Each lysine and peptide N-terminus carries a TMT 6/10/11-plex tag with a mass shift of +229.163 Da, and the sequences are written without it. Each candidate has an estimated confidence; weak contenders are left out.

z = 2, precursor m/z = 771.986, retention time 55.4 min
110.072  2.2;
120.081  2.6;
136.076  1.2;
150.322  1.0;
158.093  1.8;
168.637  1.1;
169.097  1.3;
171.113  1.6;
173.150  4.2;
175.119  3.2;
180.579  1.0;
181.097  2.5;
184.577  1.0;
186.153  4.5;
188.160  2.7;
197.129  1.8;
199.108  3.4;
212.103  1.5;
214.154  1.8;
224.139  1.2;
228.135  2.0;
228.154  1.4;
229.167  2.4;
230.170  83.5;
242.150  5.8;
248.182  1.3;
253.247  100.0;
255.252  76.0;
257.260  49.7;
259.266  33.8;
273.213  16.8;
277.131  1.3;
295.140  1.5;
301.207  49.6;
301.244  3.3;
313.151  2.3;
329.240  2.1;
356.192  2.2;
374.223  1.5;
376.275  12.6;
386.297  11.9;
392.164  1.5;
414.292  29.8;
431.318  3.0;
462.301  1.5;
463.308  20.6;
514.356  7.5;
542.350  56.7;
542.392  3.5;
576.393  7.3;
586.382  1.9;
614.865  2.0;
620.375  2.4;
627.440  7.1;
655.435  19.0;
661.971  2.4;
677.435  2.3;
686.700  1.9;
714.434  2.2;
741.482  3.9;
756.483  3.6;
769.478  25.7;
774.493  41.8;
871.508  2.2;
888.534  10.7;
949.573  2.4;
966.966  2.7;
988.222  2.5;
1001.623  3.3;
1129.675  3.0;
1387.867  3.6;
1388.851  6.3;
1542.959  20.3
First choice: AIQLNPTLSK (confident, 99%)
PTMs: only the fixed ones
Formula: C64[13C]8H125N15[15N]2O19
Theoretical neutral mass: 1541.9547 Da
Explained intensity: 58%
Protein's organism: Pisum sativum
Order taken from the database: none
Fragment annotation: internal PT-CO = 171.113; internal PT-H2O = 181.097; internal PT = 199.108; internal NP = 212.103; internal IQ-CO = 214.154; internal LN = 228.135; cleaved tag = 230.170; internal IQ = 242.150; a1 = 273.213; internal NPT-H2O = 295.140; b1 = 301.207; internal NPT = 313.151; internal QLN = 356.192; y1 = 376.275; a2 = 386.297; b2 = 414.292; y2 = 463.308; a3 = 514.356; b3 = 542.350; y3 = 576.393; a4 = 627.440; b4 = 655.435; y4 = 677.435; a5 = 741.482; y5-H2O = 756.483; b5 = 769.478; y5 = 774.493; y6-NH3 = 871.508; y6 = 888.534; b7-H2O = 949.573; y7 = 1001.623; y8 = 1129.675; parent = 1542.959

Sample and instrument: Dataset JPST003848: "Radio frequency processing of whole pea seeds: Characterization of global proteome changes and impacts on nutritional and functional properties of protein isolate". Organism of origin: Lathyrus oleraceus subsp. oleraceus. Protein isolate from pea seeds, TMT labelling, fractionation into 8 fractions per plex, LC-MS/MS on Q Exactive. Conditions of this sample: material: seed protein isolate. The digest was prepared with trypsin. The measurements were made on Q Exactive.